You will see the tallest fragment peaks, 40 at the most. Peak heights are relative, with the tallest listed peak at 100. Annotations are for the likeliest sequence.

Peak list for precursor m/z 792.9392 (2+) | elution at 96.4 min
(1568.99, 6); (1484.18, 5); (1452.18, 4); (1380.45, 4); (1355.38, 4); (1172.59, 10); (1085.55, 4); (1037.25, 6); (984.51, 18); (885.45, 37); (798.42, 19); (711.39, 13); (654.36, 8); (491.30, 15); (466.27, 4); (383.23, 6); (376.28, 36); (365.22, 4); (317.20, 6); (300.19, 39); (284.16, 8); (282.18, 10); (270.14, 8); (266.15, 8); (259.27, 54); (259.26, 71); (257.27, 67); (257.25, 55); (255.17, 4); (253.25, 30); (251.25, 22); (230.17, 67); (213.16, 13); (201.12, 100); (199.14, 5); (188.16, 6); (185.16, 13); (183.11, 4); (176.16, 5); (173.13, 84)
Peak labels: [(376.28, "y1 +K(tmt)"), (491.30, "y2 +D"), (654.36, "y3 +Y"), (711.39, "y4 +G"), (798.42, "y5 +S"), (885.45, "y6 +S"), (984.51, "y7 +V"), (201.12, "b2 +TV"), (300.19, "b3 +V"), (183.11, "b2-H2O"), (282.18, "b3-H2O"), (173.13, "a2"), (185.16, "VL-CO internal"), (199.14, "VV internal"), (213.16, "VL internal"), (230.17, "intact tag")]
Peptide call: TVVLSTVSSGYDK(tmt), probability 0.99
Modified residues: a TMT 6/10/11-plex tag on K13; Molecular formula: C67[13C]4H118N15[15N]O24; Intensity explained: 55%; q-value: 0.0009; Observed mass: 1583.864 Da; Residues the ladder does not order: T1-V2, L4-T6

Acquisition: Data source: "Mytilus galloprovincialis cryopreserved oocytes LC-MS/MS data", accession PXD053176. The sample material stems from Mytilus galloprovincialis. Sample conditions: material: oocytes; multiplexed conditions: seawater control, DMSO 1.5 M, ethylene glycol 1.5 M, each cryoprotectant with flash freezing or monitored slow freezing; fraction: 4. Digestion of the proteins employed trypsin. Spectra from LTQ Orbitrap Elite.